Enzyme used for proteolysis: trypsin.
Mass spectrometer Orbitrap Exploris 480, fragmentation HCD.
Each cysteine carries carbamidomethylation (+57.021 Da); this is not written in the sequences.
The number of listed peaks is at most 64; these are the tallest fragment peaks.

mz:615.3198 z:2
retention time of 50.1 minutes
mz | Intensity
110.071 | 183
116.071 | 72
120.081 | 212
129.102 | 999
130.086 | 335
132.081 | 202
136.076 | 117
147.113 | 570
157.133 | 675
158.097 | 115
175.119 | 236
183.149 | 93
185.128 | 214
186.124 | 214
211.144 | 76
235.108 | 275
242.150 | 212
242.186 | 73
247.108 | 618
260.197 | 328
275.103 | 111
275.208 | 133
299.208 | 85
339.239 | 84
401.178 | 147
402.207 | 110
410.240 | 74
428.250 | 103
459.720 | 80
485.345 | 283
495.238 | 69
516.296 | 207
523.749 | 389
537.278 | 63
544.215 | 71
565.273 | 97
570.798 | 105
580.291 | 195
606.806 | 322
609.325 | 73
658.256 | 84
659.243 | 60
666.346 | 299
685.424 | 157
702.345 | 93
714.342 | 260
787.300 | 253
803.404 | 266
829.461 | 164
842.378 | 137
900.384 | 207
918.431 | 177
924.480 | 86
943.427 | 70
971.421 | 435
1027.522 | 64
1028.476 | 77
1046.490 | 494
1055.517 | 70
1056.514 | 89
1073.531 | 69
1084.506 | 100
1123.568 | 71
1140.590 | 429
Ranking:
#1 REDLAEPLMR (prob. 90%)
Modifications: none; Chemical formula: C51H88N16O17S; Calculated monoisotopic mass: 1228.6234 Da; Mass error: +1.3 ppm; Share of listed intensity explained: 13%; Bond coverage: 5 of 9; Measured neutral mass: 1228.625 Da; Order taken from the database: E2-D3, L4-E6, P7-L8
Fragment matches: 175.119 (y(1)); 516.296 (y(4)); 829.461 (y(7)); 1073.531 (y(9)); 401.178 (b(3)); 714.342 (b(6)); 924.480 (b(8)); 1055.517 (b(9)); 1027.522 (a(9)); 606.806 (p-NH3^2+); 1056.514 (b(9) 13C)